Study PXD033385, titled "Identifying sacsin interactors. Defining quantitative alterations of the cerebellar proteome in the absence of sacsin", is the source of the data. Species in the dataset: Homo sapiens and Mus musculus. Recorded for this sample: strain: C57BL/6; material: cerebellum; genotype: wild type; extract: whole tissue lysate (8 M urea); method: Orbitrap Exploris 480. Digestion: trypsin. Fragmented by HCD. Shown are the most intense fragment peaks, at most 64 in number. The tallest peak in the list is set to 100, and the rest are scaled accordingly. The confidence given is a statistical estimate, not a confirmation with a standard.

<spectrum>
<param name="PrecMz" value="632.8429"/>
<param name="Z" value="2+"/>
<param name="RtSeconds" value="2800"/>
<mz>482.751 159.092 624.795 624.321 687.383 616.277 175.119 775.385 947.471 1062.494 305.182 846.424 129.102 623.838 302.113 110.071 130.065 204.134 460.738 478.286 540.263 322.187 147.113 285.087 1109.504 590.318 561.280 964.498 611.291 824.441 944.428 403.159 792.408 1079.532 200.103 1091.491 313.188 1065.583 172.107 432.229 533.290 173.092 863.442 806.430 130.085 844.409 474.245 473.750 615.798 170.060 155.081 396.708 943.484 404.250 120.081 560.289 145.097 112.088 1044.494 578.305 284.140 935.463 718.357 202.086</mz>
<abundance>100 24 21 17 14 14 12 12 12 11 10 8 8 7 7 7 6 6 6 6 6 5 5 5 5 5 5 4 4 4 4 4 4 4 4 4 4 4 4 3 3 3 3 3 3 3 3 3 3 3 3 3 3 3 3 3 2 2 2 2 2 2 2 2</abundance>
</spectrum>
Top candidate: QALQHPWVTGK
Estimated probability: 0.99
Calculated mass: 1263.6724 Da | Precursor mass error: -0.9 ppm | Share of listed intensity explained: 28% | Backbone bonds with an ion: 8 of 10 | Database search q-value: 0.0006 | Observed mass: 1263.671 Da | Termini: one end was not made by the enzyme | Order taken from the database: Q1-A2, P6-W7
Assignments:
y(1) 147.113
y(2) 204.134
y(3) 305.182
y(4) 404.250
y(6) 687.383
y(7) 824.441
y(9) 1065.583
y(9)++ 533.290
b(2) 200.103
b(3) 313.188
b(5) 578.305
y(1)-H2O 129.102
y(1)-NH3 130.085
y(7)-H2O 806.430
b(5)-H2O 560.289
b(5)-NH3 561.280
b(7)-NH3 844.409
b(8)-NH3 943.484
a(2) 172.107
precursor-H2O++ 623.838
imm H 110.071
imm W 159.092